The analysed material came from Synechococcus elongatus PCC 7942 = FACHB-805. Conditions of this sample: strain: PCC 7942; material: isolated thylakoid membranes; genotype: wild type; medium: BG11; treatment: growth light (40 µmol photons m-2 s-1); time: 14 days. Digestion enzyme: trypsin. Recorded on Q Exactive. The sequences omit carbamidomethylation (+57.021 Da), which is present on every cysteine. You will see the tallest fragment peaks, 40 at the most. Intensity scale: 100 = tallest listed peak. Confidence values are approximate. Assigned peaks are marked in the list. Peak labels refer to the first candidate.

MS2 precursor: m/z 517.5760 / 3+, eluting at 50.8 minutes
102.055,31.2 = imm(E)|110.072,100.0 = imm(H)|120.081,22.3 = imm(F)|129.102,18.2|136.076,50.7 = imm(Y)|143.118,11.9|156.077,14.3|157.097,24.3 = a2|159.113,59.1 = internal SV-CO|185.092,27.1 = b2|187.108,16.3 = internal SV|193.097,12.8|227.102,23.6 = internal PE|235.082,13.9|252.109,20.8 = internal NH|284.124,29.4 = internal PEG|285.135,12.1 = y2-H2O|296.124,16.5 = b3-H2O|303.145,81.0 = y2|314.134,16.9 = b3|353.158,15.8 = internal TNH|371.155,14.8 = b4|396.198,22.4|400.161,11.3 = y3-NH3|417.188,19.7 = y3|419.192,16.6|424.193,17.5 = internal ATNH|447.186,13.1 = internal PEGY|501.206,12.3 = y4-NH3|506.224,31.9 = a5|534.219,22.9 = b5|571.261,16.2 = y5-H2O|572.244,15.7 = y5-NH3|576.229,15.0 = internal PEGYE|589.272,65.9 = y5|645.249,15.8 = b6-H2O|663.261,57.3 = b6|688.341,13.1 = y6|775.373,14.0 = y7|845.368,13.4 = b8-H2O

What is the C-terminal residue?
Phenylalanine, i.e. F.

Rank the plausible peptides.
SPEGYEISVATNHF
Confidence in the match: 0.98
Other contenders: none in contention

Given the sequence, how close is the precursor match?
m/z (calc) = 517.5756; error = +0.8 ppm.

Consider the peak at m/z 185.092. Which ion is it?
m/z 185.092 corresponds to b2, i.e. the first 2 residues (SP), charge 1+.

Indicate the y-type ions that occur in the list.
y2, y3, y5, y6 and y7.

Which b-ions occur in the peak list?
b2, b3, b4, b5 and b6.